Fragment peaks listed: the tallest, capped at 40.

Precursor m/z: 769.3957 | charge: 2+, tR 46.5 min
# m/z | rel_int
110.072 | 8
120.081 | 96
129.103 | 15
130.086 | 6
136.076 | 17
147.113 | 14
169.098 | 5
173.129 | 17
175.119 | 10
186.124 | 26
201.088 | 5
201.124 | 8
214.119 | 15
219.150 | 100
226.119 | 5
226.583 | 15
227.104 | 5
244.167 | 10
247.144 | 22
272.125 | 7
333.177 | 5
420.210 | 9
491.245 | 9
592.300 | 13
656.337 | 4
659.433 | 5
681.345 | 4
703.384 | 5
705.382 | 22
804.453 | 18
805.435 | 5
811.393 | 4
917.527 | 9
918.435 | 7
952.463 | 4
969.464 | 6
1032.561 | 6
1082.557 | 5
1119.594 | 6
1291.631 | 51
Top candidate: FVGDSDLVLTASADK
Confidence in the match: firm
Molecular formula: C67H108N16O25
Calculated mass: 1536.7672 Da
Mass error: +6.3 ppm
Share of listed intensity explained: 67%
Bond coverage: 11 of 14
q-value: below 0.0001
Fragment ions: 147.113: y1 | 333.177: y3 | 420.210: y4 | 491.245: y5 | 592.300: y6 | 705.382: y7 | 804.453: y8 | 917.527: y9 | 1032.561: y10 | 1119.594: y11 | 1291.631: y13 | 247.144: b2 | 129.103: y1-H2O | 130.086: y1-NH3 | 219.150: a2 | 272.125: internal VGD | 120.081: Imm-F

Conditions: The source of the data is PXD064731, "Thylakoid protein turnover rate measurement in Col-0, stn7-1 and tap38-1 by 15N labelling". Organism(s): Arabidopsis thaliana. Experimental condition: strain: Col-0; genotype: wild type; treatment: 15N metabolic labelling. The digesting enzyme was trypsin. Acquired on Orbitrap Exploris 240 with HCD.